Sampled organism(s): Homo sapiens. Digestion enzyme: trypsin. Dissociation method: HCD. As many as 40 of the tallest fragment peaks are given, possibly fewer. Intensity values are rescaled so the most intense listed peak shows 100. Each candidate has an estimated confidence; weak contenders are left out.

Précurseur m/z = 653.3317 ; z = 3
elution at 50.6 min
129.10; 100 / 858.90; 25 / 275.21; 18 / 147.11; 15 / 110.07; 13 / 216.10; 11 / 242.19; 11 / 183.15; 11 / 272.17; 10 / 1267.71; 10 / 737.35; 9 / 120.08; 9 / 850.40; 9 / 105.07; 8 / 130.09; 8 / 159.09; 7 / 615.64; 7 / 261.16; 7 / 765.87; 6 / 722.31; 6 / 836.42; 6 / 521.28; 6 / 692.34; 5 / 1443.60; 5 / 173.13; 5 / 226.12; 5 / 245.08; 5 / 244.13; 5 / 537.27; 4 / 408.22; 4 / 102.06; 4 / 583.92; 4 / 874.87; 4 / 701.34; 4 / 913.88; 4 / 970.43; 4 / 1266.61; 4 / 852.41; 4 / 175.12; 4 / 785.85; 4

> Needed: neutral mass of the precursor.
1956.973 Da, from (m/z − 1.00728) × 3.

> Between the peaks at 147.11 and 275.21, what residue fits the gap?
Spacing 128.10 -> lysine (K), residue mass 128.09.

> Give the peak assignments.
129.10 -> y1-18; 858.90 -> y14(2+); 275.21 -> y2; 147.11 -> y1; 110.07 -> immonium H; 242.19 -> b2; 737.35 -> y6; 850.40 -> y14-17(2+); 130.09 -> y1-17; 159.09 -> immonium W; 615.64 -> y15(3+); 765.87 -> y13(2+); 836.42 -> y7; 521.28 -> y4; 692.34 -> y12-18(2+); 102.06 -> immonium E; 701.34 -> y12(2+)

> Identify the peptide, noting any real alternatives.
IKWENLSNHVTDMDKK
Estimated probability: 99%